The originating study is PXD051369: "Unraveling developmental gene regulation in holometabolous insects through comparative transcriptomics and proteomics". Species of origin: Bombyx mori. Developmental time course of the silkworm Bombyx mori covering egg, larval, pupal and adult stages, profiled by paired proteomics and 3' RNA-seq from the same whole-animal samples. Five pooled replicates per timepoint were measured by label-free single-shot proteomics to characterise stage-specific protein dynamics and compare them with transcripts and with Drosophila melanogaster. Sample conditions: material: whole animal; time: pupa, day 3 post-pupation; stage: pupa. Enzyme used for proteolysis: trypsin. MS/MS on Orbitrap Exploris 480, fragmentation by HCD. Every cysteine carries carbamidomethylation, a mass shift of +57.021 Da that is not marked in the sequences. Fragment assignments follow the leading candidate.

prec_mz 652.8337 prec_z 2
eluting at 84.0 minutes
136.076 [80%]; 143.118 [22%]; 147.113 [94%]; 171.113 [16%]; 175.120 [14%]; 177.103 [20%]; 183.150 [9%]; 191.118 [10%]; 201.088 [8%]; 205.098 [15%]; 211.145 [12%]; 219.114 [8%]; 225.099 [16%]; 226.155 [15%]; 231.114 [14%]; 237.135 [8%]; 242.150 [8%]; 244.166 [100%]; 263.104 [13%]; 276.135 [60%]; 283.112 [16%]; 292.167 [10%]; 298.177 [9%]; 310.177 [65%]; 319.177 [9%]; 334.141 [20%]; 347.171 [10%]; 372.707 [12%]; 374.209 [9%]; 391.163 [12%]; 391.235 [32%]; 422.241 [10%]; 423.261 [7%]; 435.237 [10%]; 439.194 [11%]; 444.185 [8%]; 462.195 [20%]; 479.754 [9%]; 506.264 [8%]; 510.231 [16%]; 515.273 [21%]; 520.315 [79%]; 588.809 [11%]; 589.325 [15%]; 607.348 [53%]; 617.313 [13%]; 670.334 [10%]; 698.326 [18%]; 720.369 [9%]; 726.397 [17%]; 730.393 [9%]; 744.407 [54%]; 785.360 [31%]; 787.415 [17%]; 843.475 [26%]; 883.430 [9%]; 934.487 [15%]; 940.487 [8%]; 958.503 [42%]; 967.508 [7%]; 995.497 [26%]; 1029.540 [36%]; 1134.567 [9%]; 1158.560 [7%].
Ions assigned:
  147.113 y1
  136.076 imm(Y)
  520.315 y4
  310.177 y2
  276.135 b3
  744.407 y6
  607.348 y5
  958.503 y8
  1029.540 y9
  785.360 b8
  995.497 b10
  843.475 y7
  515.273 y9^2+
  462.195 b5
  177.103 int(GF-CO)
  334.141 int(FAD)
  698.326 b7
  726.397 y6-H2O
  225.099 int(HS)
  205.098 int(GF)
  617.313 y11^2+
  391.163 int(GFAD)
  211.145 int(PL)
  372.707 y6^2+
  439.194 int(DVHS)
  588.809 y10^2+
  435.237 int(HSPL)
  347.171 b4
  670.334 a7
  422.241 y7^2+
  191.118 int(FA-CO)
  292.167 y2-H2O
  298.177 int(SPL)
  479.754 y8^2+
  319.177 a4
  374.209 int(PLY)
  183.150 int(PL-CO)
  219.114 int(FA)
  444.185 b5-H2O
  940.487 y8-H2O
  506.264 y9-H2O^2+
  237.135 int(VH)
  1158.560 b11
  967.508 a10
  423.261 y3
Best candidate: AGFADVHSPLYK
Confidence: near certain
Modified residues: none | Elemental formula: C61H89N15O17 | Intensity explained: 74% | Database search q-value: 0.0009 | Specificity: one end was not made by the enzyme